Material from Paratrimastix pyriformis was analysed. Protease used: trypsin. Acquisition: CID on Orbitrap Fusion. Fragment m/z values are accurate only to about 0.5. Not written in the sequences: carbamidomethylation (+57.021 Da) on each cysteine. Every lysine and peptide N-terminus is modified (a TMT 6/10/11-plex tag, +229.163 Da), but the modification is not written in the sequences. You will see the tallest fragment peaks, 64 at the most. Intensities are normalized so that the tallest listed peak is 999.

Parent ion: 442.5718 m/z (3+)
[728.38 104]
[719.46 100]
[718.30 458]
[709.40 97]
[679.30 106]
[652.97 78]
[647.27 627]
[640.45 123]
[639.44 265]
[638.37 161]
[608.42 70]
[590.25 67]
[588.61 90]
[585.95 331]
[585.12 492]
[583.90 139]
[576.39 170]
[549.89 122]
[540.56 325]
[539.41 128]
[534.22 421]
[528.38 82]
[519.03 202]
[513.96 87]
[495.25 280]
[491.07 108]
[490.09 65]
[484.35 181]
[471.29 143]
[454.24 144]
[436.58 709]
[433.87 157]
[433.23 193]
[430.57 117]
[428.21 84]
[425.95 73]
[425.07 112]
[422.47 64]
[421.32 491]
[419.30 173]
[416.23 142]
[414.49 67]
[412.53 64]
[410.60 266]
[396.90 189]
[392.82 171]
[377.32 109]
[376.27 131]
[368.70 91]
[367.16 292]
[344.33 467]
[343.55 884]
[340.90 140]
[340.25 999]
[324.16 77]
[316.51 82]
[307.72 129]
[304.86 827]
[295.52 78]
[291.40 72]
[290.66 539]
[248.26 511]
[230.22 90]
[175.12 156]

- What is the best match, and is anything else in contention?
  HQLALDEDR
Assignment confidence: very high, 99%

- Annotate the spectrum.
  b4²⁺ 340.25
b3²⁺ 304.86
p-H2O³⁺ 436.58
y5 647.27
b2²⁺ 248.26
y6 718.30
y4 534.22
b1 367.16
b2 495.25
b7²⁺ 519.03
b5²⁺ 396.90
y3 419.30
b8²⁺ 576.39
y1 175.12
b6²⁺ 454.24
y7²⁺ 416.23
b4 679.30
y6+i 719.46
y5²⁺ 324.16
b3 608.42
b3-H2O 590.25

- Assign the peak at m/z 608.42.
  Identity of m/z 608.42: b3 - the first 3 residues (HQL), charge 1+.